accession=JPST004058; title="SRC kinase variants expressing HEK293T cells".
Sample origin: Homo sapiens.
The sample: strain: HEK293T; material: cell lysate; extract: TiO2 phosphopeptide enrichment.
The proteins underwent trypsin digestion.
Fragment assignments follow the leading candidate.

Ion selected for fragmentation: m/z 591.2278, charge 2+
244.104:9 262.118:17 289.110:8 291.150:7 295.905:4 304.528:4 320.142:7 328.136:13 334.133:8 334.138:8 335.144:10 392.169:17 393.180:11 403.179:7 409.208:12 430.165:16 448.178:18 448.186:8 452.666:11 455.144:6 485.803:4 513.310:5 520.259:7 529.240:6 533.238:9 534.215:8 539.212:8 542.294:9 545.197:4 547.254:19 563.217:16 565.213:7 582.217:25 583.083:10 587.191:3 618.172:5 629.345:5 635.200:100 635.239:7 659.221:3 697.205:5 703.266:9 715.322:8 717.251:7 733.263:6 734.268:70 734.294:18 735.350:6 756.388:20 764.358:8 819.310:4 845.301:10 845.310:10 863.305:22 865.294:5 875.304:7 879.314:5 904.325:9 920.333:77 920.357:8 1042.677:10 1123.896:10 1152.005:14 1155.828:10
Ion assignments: [(335.144, "y2"), (392.169, "y3"), (635.200, "y4"), (734.268, "y5"), (863.305, "y6"), (920.333, "y7"), (534.215, "y8^2+"), (262.118, "b3"), (448.186, "b5"), (547.254, "b6"), (618.172, "y4-NH3"), (717.251, "y5-NH3"), (845.301, "y6-H2O"), (244.104, "b3-H2O"), (430.165, "b5-H2O"), (529.240, "b6-H2O"), (582.217, "prec-H2O^2+"), (334.138, "internal FGE")]
Best candidate: GGFGEVY[+79.9663]GC[+57.0215]R, probability 0.99
Mods: phosphorylation on Y7 and carbamidomethylation on C9
Calculated monoisotopic mass: 1180.4373 Da
Precursor mass error: +3.2 ppm
Explained intensity: 53%
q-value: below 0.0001
Observed mass: 1180.441 Da